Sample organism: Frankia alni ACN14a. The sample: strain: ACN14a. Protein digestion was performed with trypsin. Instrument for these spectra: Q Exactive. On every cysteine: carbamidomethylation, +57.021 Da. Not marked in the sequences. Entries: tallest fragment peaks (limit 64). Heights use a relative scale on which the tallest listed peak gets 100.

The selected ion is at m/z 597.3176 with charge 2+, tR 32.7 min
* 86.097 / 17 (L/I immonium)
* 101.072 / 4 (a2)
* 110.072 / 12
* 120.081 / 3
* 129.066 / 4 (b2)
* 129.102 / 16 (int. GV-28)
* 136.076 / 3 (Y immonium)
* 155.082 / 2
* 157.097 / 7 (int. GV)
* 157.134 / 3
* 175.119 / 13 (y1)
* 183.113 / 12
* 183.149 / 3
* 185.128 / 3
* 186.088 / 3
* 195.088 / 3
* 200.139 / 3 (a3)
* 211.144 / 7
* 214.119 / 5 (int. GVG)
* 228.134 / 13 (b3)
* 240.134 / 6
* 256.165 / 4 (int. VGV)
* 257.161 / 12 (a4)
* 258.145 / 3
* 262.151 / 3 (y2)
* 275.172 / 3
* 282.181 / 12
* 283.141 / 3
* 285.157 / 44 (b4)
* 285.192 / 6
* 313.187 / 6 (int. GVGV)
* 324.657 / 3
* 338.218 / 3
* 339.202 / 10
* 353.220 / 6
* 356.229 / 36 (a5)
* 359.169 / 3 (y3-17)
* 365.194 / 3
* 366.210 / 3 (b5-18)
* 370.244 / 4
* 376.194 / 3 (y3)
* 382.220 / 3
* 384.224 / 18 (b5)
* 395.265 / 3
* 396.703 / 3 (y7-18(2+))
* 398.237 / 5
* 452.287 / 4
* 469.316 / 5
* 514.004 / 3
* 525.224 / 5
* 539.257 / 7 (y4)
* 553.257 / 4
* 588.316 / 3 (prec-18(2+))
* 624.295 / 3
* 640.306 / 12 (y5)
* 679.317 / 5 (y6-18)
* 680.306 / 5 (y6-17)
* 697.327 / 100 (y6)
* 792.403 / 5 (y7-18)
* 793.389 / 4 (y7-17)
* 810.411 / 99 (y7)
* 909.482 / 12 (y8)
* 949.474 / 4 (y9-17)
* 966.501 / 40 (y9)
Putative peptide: AGVGVIGTYNSR (prob. 99%)
Modifications: none | Elemental formula: C51H84N16O17 | Precursor error: +0.5 ppm | Share of listed intensity explained: 78% | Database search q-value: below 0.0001 | Protein: Dehydrogenase/oxidoreductase (FRAAL0541, Q0RT85) | Protein positions: 8-19 | Precursor neutral mass: 1192.621 Da